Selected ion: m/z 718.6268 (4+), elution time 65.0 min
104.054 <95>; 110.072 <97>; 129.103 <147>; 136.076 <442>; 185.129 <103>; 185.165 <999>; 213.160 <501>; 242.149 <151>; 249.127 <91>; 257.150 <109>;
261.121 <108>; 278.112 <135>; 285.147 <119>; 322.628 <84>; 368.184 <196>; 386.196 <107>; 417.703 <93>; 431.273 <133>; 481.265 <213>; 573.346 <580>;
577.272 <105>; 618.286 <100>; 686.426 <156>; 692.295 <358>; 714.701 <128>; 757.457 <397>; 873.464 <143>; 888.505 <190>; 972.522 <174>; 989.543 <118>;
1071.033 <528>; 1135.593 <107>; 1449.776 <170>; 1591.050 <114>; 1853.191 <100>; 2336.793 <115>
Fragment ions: 431.273 (y4); 573.346 (y6); 686.426 (y7); 757.457 (y8); 888.505 (y9); 989.543 (y10); 1449.776 (y14); 1071.033 (y21^2); 213.160 (b2); 129.103 (y1-H2O); 972.522 (y10-NH3); 185.165 (a2); 185.129 (LA internal); 242.149 (LAG internal); 261.121 (PY internal); 278.112 (YN internal); 577.272 (PGDGHI internal); 104.054 (M immonium); 110.072 (H immonium); 136.076 (Y immonium)
ID: VLAGLYNPGDGHIDPYSLTMALAAGARK
Chance of being right: 90%
PTMs: none; Chemical formula: C128H203N35O38S; Calculated mass: 2870.4749 Da; Explained intensity: 71%; Cleavages seen: 9 of 27; Source protein: Dimethylglycine dehydrogenase, mitochondrial (DMGDH, Q9UI17)

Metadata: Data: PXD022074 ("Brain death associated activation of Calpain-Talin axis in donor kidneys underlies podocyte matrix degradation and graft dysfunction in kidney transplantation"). Source organism: Homo sapiens. Recorded for this sample: run type: fraction series; material: kidney cortex biopsy, pooled; fraction: gel slice 08. Enzyme: trypsin. The measurements were made on Q Exactive HF.